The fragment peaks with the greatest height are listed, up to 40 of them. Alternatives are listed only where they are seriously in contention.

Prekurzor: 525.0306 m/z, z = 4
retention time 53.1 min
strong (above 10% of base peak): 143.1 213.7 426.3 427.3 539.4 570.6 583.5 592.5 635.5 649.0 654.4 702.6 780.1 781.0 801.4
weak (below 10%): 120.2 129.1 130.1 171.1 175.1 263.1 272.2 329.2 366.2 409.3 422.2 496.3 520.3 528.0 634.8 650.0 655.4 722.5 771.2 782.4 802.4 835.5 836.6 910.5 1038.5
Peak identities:
175.1: y1 +R
272.2: y2 +P
329.2: y3 +G
426.3: y4 +P
213.7: y4^2
539.4: y5 +L
654.4: y6 +D
801.4: y7 +F
592.5: b11^2
649.0: b12^2 +L
722.5: b13^2 +F
780.1: b14^2 +D
836.6: b15^2 +L
409.3: y4-NH3
583.5: b11-H2O^2
129.1: a1
120.2: immonium F
427.3: y4 13C
655.4: y6 13C
802.4: y7 13C
Peptide: RPGSSRPASWTLFDLPGPR (confidence 90%)
PTMs: none
Formula: C94H145N29O26
Precursor mass error: +0.8 ppm
Matched intensity: 69%
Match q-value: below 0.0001
Organism: Mus musculus
Neutral mass: 2096.093 Da

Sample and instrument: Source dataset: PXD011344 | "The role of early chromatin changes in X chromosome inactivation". Source species: Mus musculus. Conditions of this sample: strain: TX1072 female embryonic stem cell line or derived clone; material: embryonic stem cell nuclear extract; extract: anti-FLAG immunoprecipitation, on-bead digest. The peptides result from digestion with trypsin. Setup: Orbitrap Fusion, HCD. Fragments were measured at unit resolution, so match them within 0.5 m/z.